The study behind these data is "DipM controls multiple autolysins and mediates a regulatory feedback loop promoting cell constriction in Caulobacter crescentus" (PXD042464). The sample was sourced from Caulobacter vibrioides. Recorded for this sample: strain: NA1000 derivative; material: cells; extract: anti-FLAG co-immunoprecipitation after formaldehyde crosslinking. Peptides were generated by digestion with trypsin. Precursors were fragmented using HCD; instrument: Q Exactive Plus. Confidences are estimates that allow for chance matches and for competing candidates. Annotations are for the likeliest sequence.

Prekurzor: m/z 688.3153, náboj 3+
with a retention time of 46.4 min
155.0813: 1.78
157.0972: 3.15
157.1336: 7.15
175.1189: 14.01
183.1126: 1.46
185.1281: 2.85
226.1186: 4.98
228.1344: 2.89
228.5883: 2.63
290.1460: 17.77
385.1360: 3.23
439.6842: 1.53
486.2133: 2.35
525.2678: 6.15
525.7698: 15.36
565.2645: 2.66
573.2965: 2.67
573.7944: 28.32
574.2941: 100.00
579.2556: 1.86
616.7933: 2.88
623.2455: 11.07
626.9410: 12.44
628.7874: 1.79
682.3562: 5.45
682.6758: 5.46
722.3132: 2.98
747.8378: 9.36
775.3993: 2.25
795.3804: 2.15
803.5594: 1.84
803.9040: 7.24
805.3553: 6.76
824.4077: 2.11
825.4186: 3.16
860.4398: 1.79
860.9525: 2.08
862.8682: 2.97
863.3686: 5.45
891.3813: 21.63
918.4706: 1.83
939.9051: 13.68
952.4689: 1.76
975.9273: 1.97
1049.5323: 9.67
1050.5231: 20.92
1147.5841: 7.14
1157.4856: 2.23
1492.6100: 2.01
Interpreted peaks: y1 175.1189 | y2 290.1460 | y5 623.2455 | y6 722.3132 | y10^2 616.7933 | y12^2 747.8378 | y13^2 805.3553 | y14^2 862.8682 | y15^2 891.3813 | y16^2 939.9051 | y16^3 626.9410 | b2 185.1281 | a2 157.1336 | internal-APG 226.1186 | internal-PGDD 385.1360 | y14^2 iso1 863.3686
Leading candidate: IAPGDDFDRAPWVSMDDR
Posterior probability: 99%
Modified residues: none
Theoretical neutral mass: 2061.9214 Da
Precursor error: +1.3 ppm
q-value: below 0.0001
Source protein: LacI-family transcriptional regulator (CCNA_02132, A0A0H3C9V7)
Order not fixed by the main ion series: I1-A2, F7-D8, R9-W12, S14-D16